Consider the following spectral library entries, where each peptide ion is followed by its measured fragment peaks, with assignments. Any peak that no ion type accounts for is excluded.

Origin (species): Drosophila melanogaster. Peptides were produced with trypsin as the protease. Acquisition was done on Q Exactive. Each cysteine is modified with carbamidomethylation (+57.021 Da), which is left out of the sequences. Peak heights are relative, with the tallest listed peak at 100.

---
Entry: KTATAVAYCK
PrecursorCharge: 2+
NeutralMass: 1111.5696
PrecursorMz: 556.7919
MZ: [84.081, 101.107, 129.102, 136.075, 147.113, 307.143, 470.209, 541.239, 547.786, 548.275, 812.391, 883.438, 984.469]
rel: [47, 4, 100, 2, 4, 10, 7, 7, 10, 4, 4, 4, 8]
ion: ["imm. K-NH3", "a1", "y1-H2O", "imm. Y", "y1", "y2", "y3", "y4", "prec-H2O++", "prec-NH3++", "y7", "y8", "y9"]
P(correct): 0.99

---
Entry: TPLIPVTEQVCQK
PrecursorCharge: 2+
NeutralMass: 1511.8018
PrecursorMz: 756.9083
MZ: [129.102, 130.086, 147.112, 169.134, 171.112, 183.150, 197.128, 199.107, 211.144, 294.181, 312.191, 324.230, 397.280, 407.264, 425.275, 427.221, 435.201, 534.264, 544.773, 555.276, 601.317, 654.343, 662.328, 791.367, 892.418, 991.480, 1070.528, 1071.520, 1088.539, 1201.615]
rel: [10, 1, 3, 4, 4, 3, 3, 10, 10, 8, 59, 5, 13, 4, 15, 1, 7, 5, 7, 4, 1, 6, 3, 1, 9, 4, 1, 1, 100, 6]
ion: ["y1-H2O", "y1-NH3", "y1", "internal PV-CO", "a2", "internal PL-CO", "internal PV", "b2", "internal PL", "b3-H2O", "b3", "internal PLI", "a4", "b4-H2O", "b4", "internal PVTE", "y3", "y4", "y9++", "internal PVTEQ", "y10++", "internal PVTEQV", "y5", "y6", "y7", "y8", "y9-H2O", "y9-NH3", "y9", "y10"]
P(correct): 0.99

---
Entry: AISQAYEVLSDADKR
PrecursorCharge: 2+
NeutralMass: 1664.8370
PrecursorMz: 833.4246
MZ: [136.076, 157.134, 175.119, 185.128, 201.123, 216.098, 287.135, 303.214, 382.210, 400.216, 453.245, 454.232, 471.258, 489.279, 598.299, 691.337, 741.367, 804.418, 824.423, 903.484, 1032.532, 1195.595, 1266.636, 1481.723]
rel: [6, 38, 28, 36, 8, 22, 23, 71, 7, 6, 6, 6, 8, 20, 6, 61, 30, 66, 6, 43, 77, 100, 61, 20]
ion: ["imm. Y", "a2", "y1", "b2", "internal IS", "internal SQ", "internal SQA", "y2", "b4-H2O", "b4", "b5-H2O", "b5-NH3", "b5", "y4", "y10++", "y6", "y13++", "y7", "prec-H2O++", "y8", "y9", "y10", "y11", "y13"]
P(correct): 0.99

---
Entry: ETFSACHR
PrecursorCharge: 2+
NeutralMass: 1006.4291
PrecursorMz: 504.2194
MZ: [74.061, 84.045, 102.056, 110.072, 120.081, 175.119, 203.102, 213.087, 231.098, 312.176, 315.643, 360.155, 389.177, 472.210, 495.218, 543.243, 630.276, 777.342]
rel: [8, 12, 11, 33, 100, 46, 13, 35, 10, 12, 26, 10, 14, 34, 24, 44, 70, 33]
ion: ["imm. T", "imm. E-H2O", "a1", "imm. H", "imm. F", "y1", "a2", "b2-H2O", "b2", "y2", "y5++", "b3-H2O", "y6++", "y3", "prec-H2O++", "y4", "y5", "y6"]
P(correct): 0.90